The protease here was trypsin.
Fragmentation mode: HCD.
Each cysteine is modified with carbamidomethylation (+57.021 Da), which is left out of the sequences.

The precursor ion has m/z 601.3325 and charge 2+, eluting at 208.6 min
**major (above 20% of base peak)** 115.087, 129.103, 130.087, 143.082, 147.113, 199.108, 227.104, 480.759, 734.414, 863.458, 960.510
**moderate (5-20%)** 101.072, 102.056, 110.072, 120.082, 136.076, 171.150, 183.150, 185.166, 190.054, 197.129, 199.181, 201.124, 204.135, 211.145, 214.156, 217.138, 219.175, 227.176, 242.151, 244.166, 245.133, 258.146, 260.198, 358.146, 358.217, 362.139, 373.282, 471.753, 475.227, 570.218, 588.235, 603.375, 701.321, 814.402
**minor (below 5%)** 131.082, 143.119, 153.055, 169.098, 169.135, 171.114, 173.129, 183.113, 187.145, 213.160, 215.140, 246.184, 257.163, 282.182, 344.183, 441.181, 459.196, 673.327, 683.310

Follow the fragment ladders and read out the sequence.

The precursor appears at m/z 601.3325 with charge 2+; its neutral mass is 1200.650 Da.

From the C-terminus, the y series, with water plus one proton (19.018) as its origin:
y1 147.113: +128.095 = K
y2 260.198: +113.085 = L/I
y3 373.282: +113.084 = L/I
y5 603.375: +230.093 = a gap (could be E + T, or M + V, in either order)
y6 734.414: +131.039 = M
y7 863.458: +129.044 = E
y8 960.510: +97.052 = P
From the last y ion to the whole peptide (MH+): 241.15 = a gap (could be L/I + Q, in either order)

The b-ion series, read from the N-terminus, with a start of 1.007 (one proton):
b? 143.082: +142.075 = maybe A + A
b? 242.151: +99.069 = V

From these steps alone: [142.075]VPEM[230.093]LLK. L stands for leucine or isoleucine, which have the same mass.

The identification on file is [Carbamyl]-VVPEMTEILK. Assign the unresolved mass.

142.075 Da is [Carbamyl]-V, whose residues add up to 142.074.
230.093 Da is TE, whose residues add up to 230.090.
The whole peptide comes to 1200.642 Da, against 1200.650 measured.

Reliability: 0.99
Annotation: 102.056 imm. E; 115.087 a1; 129.103 y1-H2O; 130.087 y1-NH3; 143.082 b1; 147.113 y1; 169.135 internal-VP-CO; 197.129 internal-VP; 199.108 internal-PE-CO; 199.181 internal-IL-CO; 214.156 a2; 227.104 internal-PE; 227.176 internal-IL; 242.151 b2; 260.198 y2; 344.183 internal-TEI; 358.146 internal-PEM; 362.139 internal-EMT; 373.282 y3; 459.196 internal-PEMT; 471.753 y8-H2O++; 475.227 internal-MTEI; 480.759 y8++; 588.235 internal-PEMTE; 603.375 y5; 701.321 internal-PEMTEI; 734.414 y6; 863.458 y7; 960.510 y8